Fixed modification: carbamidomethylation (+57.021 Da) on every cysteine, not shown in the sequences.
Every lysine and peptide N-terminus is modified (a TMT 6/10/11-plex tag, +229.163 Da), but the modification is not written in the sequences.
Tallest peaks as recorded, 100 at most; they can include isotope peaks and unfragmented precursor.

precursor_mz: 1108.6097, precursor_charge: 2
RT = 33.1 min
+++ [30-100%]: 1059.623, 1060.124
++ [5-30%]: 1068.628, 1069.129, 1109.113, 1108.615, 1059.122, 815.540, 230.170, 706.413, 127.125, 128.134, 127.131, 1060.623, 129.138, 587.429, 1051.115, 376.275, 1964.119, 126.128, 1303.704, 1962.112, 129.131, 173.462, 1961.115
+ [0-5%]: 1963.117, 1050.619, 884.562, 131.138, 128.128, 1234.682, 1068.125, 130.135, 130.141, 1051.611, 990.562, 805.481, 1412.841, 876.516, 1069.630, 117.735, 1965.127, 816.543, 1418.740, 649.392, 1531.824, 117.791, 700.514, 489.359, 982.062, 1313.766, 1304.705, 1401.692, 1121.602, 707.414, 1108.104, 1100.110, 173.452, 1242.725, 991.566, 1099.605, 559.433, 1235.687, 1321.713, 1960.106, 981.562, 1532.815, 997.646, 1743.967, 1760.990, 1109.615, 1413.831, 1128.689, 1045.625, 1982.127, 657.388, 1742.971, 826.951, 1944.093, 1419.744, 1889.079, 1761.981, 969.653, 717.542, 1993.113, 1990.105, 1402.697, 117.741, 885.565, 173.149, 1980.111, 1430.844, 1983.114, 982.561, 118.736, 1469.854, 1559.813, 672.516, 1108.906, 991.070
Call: KIDS(ph)LMNAVGCLK, firm
Monoisotopic mass: 2215.2078 Da; Protein's organism: Homo sapiens; Measured neutral mass: 2215.205 Da; Stretches of unproven order: none
Interpreted peaks: 1059.623 [p-H3PO4²⁺], 1060.124 [p-H3PO4²⁺ isotope], 1109.113 [p²⁺ isotope], 1108.615 [p²⁺], 815.540 [b3], 230.170 [cleaved tag], 706.413 [y4], 127.125 [reporter], 128.134 [reporter], 127.131 [reporter], 1060.623 [p-H3PO4²⁺ 2nd isotope], 129.138 [reporter], 587.429 [b1], 376.275 [y1], 126.128 [reporter], 1303.704 [y10-H3PO4], 129.131 [reporter], 884.562 [b4-H3PO4], 131.138 [reporter], 128.128 [reporter], 1234.682 [y9], 130.135 [reporter], 130.141 [reporter], 990.562 [y7], 805.481 [y5], 1412.841 [b9-H3PO4], 876.516 [y6], 816.543 [b3 isotope], 1418.740 [y11-H3PO4], 649.392 [y3], 1531.824 [y12-H3PO4], 700.514 [b2], 489.359 [y2], 1313.766 [b8-H3PO4], 1304.705 [y10-H3PO4 isotope], 1401.692 [y10], 1121.602 [y8], 707.414 [y4 isotope], 1100.110 [p-H2O²⁺ isotope], 1242.725 [b7-H3PO4], 991.566 [y7 isotope], 1099.605 [p-H2O²⁺], 559.433 [a1], 1235.687 [y9 isotope], 1532.815 [y12-H3PO4 isotope], 997.646 [b5-H3PO4], 1743.967 [b12-H3PO4 isotope], 1109.615 [p²⁺ 2nd isotope], 1128.689 [b6-H3PO4], 657.388 [b8-H3PO4²⁺], 1742.971 [b12-H3PO4], 1419.744 [y11-H3PO4 isotope], 1402.697 [y10 isotope], 885.565 [b4-H3PO4 isotope], 1469.854 [b10-H3PO4], 672.516 [a2]

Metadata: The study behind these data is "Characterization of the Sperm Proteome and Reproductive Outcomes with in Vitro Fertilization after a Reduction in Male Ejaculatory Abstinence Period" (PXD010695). The sample originates from Homo sapiens. Conditions of this sample: material: sperm from semen; clinical group: normal. Protease used: trypsin. Instrument = Orbitrap Fusion; fragmentation = HCD.